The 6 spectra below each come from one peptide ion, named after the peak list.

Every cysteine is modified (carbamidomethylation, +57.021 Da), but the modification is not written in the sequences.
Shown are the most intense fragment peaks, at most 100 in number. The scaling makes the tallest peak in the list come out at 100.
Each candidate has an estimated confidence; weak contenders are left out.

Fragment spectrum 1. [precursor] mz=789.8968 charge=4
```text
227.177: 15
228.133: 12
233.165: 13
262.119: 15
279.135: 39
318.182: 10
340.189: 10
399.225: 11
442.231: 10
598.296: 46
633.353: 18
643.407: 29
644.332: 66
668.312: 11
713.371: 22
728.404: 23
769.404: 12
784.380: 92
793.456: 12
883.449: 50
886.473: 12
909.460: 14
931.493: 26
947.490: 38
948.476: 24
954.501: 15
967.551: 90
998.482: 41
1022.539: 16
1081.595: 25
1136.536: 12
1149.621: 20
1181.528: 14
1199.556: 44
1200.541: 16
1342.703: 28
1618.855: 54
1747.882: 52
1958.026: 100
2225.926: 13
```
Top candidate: RPDTQWVDNSPIEYLNFNPLLHGQFR
ID confidence: 0.90
Alternatives: nothing close
Ion assignments:
| m/z | ion |
|---|---|
| 644.332 | y5 |
| 967.551 | y8 |
| 1081.595 | y9 |
| 1342.703 | y11 |
| 728.404 | y12^2+ |
| 1618.855 | y13 |
| 1747.882 | y14 |
| 1958.026 | y16 |
| 598.296 | b5 |
| 784.380 | b6 |
| 883.449 | b7 |
| 442.231 | b7^2+ |
| 998.482 | b8 |
| 1199.556 | b10 |
| 1181.528 | b10-H2O |
| 227.177 | internal LL |
| 262.119 | internal NF |
| 340.189 | internal PIE |

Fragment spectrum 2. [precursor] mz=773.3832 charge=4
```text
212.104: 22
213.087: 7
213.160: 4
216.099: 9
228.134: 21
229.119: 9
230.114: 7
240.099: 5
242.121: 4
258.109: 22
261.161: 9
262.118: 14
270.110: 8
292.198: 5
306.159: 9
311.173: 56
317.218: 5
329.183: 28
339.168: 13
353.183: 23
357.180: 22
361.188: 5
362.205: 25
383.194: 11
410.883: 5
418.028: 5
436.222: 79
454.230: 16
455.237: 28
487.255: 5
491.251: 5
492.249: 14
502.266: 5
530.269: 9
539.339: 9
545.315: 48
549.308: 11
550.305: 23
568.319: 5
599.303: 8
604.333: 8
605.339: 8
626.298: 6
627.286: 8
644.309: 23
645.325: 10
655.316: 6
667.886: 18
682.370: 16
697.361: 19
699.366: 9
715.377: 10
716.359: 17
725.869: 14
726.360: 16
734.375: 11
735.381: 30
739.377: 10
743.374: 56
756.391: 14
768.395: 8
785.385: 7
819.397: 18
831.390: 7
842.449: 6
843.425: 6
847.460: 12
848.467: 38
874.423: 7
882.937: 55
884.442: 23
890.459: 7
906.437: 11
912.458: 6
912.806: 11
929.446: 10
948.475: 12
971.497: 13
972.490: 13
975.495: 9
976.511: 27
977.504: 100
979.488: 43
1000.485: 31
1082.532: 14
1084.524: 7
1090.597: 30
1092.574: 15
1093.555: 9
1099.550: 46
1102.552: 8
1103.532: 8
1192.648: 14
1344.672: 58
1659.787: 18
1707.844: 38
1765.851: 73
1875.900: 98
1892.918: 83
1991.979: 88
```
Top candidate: EAGVPDGLFNVVQGGAETGSLLCHHPMVAK
ID confidence: 0.90
Alternatives: nothing close
Ion assignments:
| m/z | ion |
|---|---|
| 317.218 | y3 |
| 545.315 | y5 |
| 682.370 | y6 |
| 725.869 | y13^2+ |
| 1707.844 | y16 |
| 882.937 | y17^2+ |
| 1892.918 | y18 |
| 1991.979 | y19 |
| 258.109 | b3 |
| 357.180 | b4 |
| 454.230 | b5 |
| 739.377 | b8 |
| 1000.485 | b10 |
| 1099.550 | b11 |
| 874.423 | y17-NH3^2+ |
| 1875.900 | y18-NH3 |
| 240.099 | b3-H2O |
| 339.168 | b4-H2O |
| 436.222 | b5-H2O |
| 1082.532 | b11-NH3 |
| 230.114 | a3 |
| 329.183 | a4 |
| 972.490 | a10 |
| 228.134 | internal AGV |
| 270.110 | internal PDG |
| 361.188 | internal FNV |
| 383.194 | internal PDGL |
| 644.309 | internal PDGLFN |

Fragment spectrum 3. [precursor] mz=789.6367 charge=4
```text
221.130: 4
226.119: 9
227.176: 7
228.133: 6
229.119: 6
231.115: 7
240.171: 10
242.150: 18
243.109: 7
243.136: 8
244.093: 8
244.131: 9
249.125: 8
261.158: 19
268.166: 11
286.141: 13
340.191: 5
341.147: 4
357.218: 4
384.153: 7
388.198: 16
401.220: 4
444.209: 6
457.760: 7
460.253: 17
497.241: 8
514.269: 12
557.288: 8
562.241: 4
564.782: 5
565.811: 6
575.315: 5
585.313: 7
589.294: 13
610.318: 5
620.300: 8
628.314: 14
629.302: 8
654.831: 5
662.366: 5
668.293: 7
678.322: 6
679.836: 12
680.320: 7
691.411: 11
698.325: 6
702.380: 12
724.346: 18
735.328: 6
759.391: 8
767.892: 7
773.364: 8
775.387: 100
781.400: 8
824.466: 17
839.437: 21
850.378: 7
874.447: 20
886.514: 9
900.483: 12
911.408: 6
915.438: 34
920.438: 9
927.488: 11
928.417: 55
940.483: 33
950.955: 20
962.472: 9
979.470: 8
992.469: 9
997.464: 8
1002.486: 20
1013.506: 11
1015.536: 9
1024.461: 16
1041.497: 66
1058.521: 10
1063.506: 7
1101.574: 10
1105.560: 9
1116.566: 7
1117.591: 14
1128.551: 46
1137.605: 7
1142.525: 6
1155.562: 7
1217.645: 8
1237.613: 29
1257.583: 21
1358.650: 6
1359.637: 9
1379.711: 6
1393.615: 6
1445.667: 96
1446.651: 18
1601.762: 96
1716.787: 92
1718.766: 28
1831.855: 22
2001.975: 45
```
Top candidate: AASGNLNQGDIITAIDGVSTEGMTHLEAQNK
ID confidence: 0.99
Alternatives: nothing close
Ion assignments:
| m/z | ion |
|---|---|
| 261.158 | y2 |
| 460.253 | y4 |
| 589.294 | y5 |
| 702.380 | y6 |
| 839.437 | y7 |
| 940.483 | y8 |
| 1128.551 | y10 |
| 564.782 | y10^2+ |
| 1257.583 | y11 |
| 629.302 | y11^2+ |
| 1358.650 | y12 |
| 1445.667 | y13 |
| 1601.762 | y15 |
| 1716.787 | y16 |
| 915.438 | y17^2+ |
| 950.955 | y18^2+ |
| 2001.975 | y19 |
| 514.269 | b6 |
| 628.314 | b7 |
| 928.417 | b10 |
| 1041.497 | b11 |
| 244.131 | y2-NH3 |
| 286.141 | y5-H2O^2+ |
| 620.300 | y11-H2O^2+ |
| 850.378 | y16-NH3^2+ |
| 992.469 | y19-H2O^2+ |
| 1105.560 | y21-H2O^2+ |
| 384.153 | b5-NH3 |
| 497.241 | b6-NH3 |
| 1024.461 | b11-NH3 |
| 1237.613 | b13-H2O |
| 1013.506 | a11 |
| 227.176 | internal II |
| 228.133 | internal NL |
| 229.119 | internal DI |
| 243.109 | internal NQ |
| 243.136 | internal LE |

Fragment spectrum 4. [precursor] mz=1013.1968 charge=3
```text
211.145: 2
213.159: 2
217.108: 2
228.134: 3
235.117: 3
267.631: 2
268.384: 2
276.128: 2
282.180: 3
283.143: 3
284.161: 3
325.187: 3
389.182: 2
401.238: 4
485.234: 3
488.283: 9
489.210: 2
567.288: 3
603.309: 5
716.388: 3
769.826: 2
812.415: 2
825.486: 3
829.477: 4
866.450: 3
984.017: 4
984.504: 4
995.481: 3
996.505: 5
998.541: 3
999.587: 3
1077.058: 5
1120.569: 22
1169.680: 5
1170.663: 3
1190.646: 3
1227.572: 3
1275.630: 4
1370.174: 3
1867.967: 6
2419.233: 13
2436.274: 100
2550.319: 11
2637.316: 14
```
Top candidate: VSLTSNPVSWVNNFGHEGLGLLLDALER
ID confidence: 0.90
Alternatives: nothing close
Ion assignments:
| m/z | ion |
|---|---|
| 488.283 | y4 |
| 603.309 | y5 |
| 716.388 | y6 |
| 829.477 | y7 |
| 999.587 | y9 |
| 1169.680 | y11 |
| 1867.967 | y17 |
| 984.017 | y18^2+ |
| 1077.058 | y19^2+ |
| 1120.569 | y20^2+ |
| 2436.274 | y22 |
| 2637.316 | y24 |
| 401.238 | b4 |
| 2550.319 | b24 |
| 1275.630 | b24^2+ |
| 2419.233 | y22-NH3 |
| 282.180 | b3-H2O |
| 228.134 | internal GLG |
| 284.161 | internal PVS |

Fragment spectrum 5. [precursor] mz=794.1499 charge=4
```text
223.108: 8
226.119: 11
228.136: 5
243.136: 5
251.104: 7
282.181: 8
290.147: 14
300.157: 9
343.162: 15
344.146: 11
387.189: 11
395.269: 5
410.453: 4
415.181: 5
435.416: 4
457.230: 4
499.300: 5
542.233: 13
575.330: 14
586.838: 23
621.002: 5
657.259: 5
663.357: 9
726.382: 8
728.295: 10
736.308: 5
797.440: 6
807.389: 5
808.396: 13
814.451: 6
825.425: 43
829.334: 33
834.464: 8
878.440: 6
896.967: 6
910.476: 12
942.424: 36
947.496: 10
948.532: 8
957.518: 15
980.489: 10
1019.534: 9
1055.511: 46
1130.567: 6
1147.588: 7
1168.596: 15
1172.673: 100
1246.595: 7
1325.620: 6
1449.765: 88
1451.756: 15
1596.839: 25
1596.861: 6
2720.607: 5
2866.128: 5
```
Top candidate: YSPLHNLPQCNGPVFPALLLLTADHDDR
ID confidence: 0.90
Alternatives: nothing close
Ion assignments:
| m/z | ion |
|---|---|
| 290.147 | y2 |
| 542.233 | y4 |
| 657.259 | y5 |
| 728.295 | y6 |
| 829.334 | y7 |
| 415.181 | y7^2+ |
| 942.424 | y8 |
| 1055.511 | y9 |
| 1168.596 | y10 |
| 1449.765 | y13 |
| 1596.839 | y14 |
| 251.104 | b2 |
| 825.425 | b7 |
| 808.396 | b7-NH3 |
| 223.108 | a2 |
| 226.119 | internal PQ |
| 228.136 | internal NL |
| 282.181 | internal PAL |
| 575.330 | internal PLHNL |

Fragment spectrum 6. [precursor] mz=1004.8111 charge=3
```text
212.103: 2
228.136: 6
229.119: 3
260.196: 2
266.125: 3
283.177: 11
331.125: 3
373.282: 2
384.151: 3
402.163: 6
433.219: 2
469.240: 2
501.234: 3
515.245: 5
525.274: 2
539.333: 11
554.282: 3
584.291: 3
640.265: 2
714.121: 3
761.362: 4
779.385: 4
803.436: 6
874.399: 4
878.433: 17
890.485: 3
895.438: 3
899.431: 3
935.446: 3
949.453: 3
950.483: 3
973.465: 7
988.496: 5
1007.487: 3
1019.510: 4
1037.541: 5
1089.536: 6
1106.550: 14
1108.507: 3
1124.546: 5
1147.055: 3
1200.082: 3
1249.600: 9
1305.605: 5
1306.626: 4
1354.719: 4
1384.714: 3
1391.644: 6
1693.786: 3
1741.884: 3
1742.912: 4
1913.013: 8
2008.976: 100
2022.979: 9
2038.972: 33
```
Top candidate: VHEGDQIVGATIYFDNM[Oxidation]SSEETAELLK
ID confidence: 0.90
Alternatives: nothing close
Ion assignments:
| m/z | ion |
|---|---|
| 260.196 | y2 |
| 373.282 | y3 |
| 803.436 | y7 |
| 1019.510 | y9 |
| 1106.550 | y10 |
| 212.103 | b4^2+ |
| 878.433 | b8 |
| 935.446 | b9 |
| 554.282 | b11^2+ |
| 1108.507 | y20-H2O^2+ |
| 761.362 | b7-H2O |
| 988.496 | b10-H2O |
| 1089.536 | b11-H2O |

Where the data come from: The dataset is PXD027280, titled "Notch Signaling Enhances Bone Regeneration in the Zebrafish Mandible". The sample was obtained from Danio rerio. Proteolysis: trypsin. What were the spectra measured on? Q Exactive HF. Multiply charged fragments may be listed at their singly charged m/z, since the data were charge-deconvoluted.